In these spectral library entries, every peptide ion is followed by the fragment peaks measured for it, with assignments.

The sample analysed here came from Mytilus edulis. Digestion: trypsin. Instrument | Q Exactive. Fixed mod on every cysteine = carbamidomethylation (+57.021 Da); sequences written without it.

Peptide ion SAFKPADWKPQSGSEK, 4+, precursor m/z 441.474
127.0862 | 10.21,
129.1018 | 100.00 [y1-H2O],
130.0857 | 10.97 [y1-NH3],
131.0810 | 38.04 [a2],
136.0751 | 13.89,
138.0545 | 6.54,
141.1015 | 8.62,
142.0857 | 6.79,
147.1121 | 12.46 [y1],
159.0756 | 8.68 [b2],
159.0909 | 13.12 [imm W],
169.0963 | 9.46,
170.0591 | 4.98,
175.1182 | 14.36,
187.1069 | 69.43,
191.1170 | 4.11,
201.1228 | 4.19,
215.1016 | 9.88,
223.1069 | 10.68,
226.0808 | 4.39,
226.1177 | 6.57,
245.0755 | 4.07,
251.1023 | 4.47,
274.1179 | 4.06,
276.1714 | 8.48,
284.1231 | 36.06 [int(PAD)],
284.1687 | 5.81,
286.1508 | 7.54,
298.1532 | 8.94,
303.1765 | 5.36,
315.1810 | 5.09,
341.1054 | 6.79,
363.1847 | 3.83 [y3],
366.6783 | 4.09 [y7 2+],
416.2599 | 18.24,
420.2090 | 4.01 [y4],
421.2265 | 4.61,
443.8846 | 5.05 [y12 3+],
470.2033 | 9.26 [int(PADW)],
488.1635 | 4.19,
507.2392 | 17.57 [y5],
523.7654 | 5.12 [y9 2+],
579.3235 | 16.54,
581.2684 | 4.88,
585.2973 | 5.13 [b6-NH3],
595.2805 | 10.63,
598.2963 | 6.85 [int(PADWK)],
616.8002 | 5.40 [y11 2+],
618.2727 | 4.57 [y6-NH3],
635.3020 | 4.53 [y6],
656.8171 | 4.00 [y12-NH3 2+],
665.3223 | 25.54 [y12 2+],
666.3536 | 98.34,
680.3245 | 5.17,
697.3120 | 5.90,
698.3856 | 8.56,
714.3375 | 11.15 [y7-H2O],
732.3487 | 89.84 [y7],
781.3527 | 6.17,
843.3934 | 9.24,
860.4467 | 13.09 [y8],
1046.5303 | 7.29 [y9],
1161.5569 | 6.45 [y10],
1232.5859 | 3.88 [y11]
Confidence: 0.99

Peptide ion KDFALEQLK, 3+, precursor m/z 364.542
84.0447 | 15.89 [imm E-H2O],
84.0810 | 58.94 [imm K-NH3],
86.0967 | 100.00 [imm L/I],
97.0654 | 1.81,
101.0711 | 1.87 [imm Q],
101.1075 | 2.21 [a1],
102.0552 | 13.40 [imm E],
110.0711 | 2.38,
120.0807 | 26.54 [imm F],
129.0653 | 6.80,
129.1020 | 27.08 [y1-H2O],
130.0493 | 1.51,
130.0860 | 15.38 [y1-NH3],
136.0752 | 5.58,
143.1171 | 4.19,
147.0755 | 1.97,
147.1124 | 25.37 [y1],
155.1174 | 7.87,
157.1329 | 1.65,
159.0904 | 1.52,
169.0854 | 2.19,
173.1279 | 4.89,
175.1183 | 6.11,
185.0803 | 6.13,
191.1182 | 1.49,
196.1433 | 4.54,
197.1286 | 2.20,
199.1797 | 1.66,
201.1227 | 1.73,
212.1019 | 1.73,
214.1542 | 2.22,
215.1381 | 2.48,
224.1381 | 2.26,
226.1187 | 9.30 [b2-H2O],
227.1010 | 2.19 [b2-NH3],
235.1075 | 1.85 [int(DF-CO)],
240.0976 | 10.85 [int(EQ-H2O)],
241.0788 | 1.35,
244.1289 | 25.29 [b2],
258.1071 | 9.36 [int(EQ)],
260.1958 | 13.68 [y2],
263.1016 | 4.47 [int(DF)],
288.2012 | 1.53,
315.1657 | 13.11,
334.1360 | 2.18 [int(DFA)],
370.2414 | 7.12 [y3-H2O],
371.1924 | 2.68 [int(LEQ)],
371.2293 | 11.37 [y3-NH3],
373.1873 | 8.24 [b3-H2O],
388.2537 | 2.52 [y3],
391.1971 | 14.33 [b3],
417.2117 | 1.45,
434.2376 | 3.88 [a4],
444.2256 | 3.56 [b4-H2O],
462.2338 | 23.51 [b4],
482.2565 | 4.98 [y8 2+],
499.2854 | 18.93 [y4-H2O],
502.2980 | 2.13,
517.2977 | 19.41 [y4],
547.3231 | 3.72 [a5],
575.3182 | 4.01 [b5],
630.3773 | 7.05 [y5],
652.3246 | 1.45,
739.3558 | 3.86
Confidence: 0.99

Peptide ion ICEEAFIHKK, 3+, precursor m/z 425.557
102.0549 | 22.75 [imm E],
110.0711 | 70.26 [imm H],
116.0163 | 8.06,
120.0805 | 81.35 [imm F],
129.1019 | 100.00 [y1-H2O],
130.0858 | 25.56 [y1-NH3],
131.1174 | 29.10,
133.0426 | 41.14 [imm C(cam)],
136.0752 | 56.69,
147.1124 | 37.21 [y1],
157.1330 | 9.89,
161.0377 | 7.25,
171.0758 | 11.29,
173.1276 | 7.29,
175.1185 | 15.37,
195.0759 | 7.77,
199.0527 | 20.98,
199.0707 | 22.17,
219.1118 | 7.95,
231.0968 | 14.73,
235.1433 | 9.50,
237.1225 | 29.44,
239.0889 | 7.28,
241.0805 | 8.01,
248.1497 | 12.46,
251.1496 | 21.20,
257.0948 | 8.59,
257.1951 | 15.00 [y2-H2O],
259.0914 | 10.01,
262.0847 | 59.57,
266.1601 | 64.21,
273.0531 | 9.89,
274.1198 | 9.02 [b2],
275.2072 | 37.94 [y2],
290.0793 | 44.02,
330.1287 | 7.53 [int(EEA)],
348.1545 | 7.31 [int(EAF)],
363.1853 | 8.77,
379.2440 | 10.58 [int(IHK)],
394.2541 | 7.62 [y3-H2O],
398.2172 | 13.83 [int(FIH)],
412.2658 | 67.68 [y3],
419.1215 | 31.62 [int(CEE)],
459.1877 | 9.72,
469.2538 | 8.01 [int(AFIH)],
490.1581 | 17.10 [int(CEEA)],
492.2684 | 15.91 [y8-H2O 2+],
525.3495 | 33.67 [y4],
572.2793 | 8.06 [y9-H2O 2+],
572.7774 | 8.51 [y9-NH3 2+],
574.2759 | 10.96,
581.2862 | 20.07 [y9 2+],
588.3359 | 9.90,
597.3482 | 9.74,
598.2982 | 9.96,
637.2286 | 7.27,
672.4165 | 29.79 [y5],
719.3524 | 13.13,
726.3873 | 14.44,
743.4528 | 38.01 [y6],
854.4815 | 10.99 [y7-H2O],
855.4516 | 9.62,
872.4948 | 34.79 [y7],
1001.5364 | 11.60 [y8]
Confidence: 0.99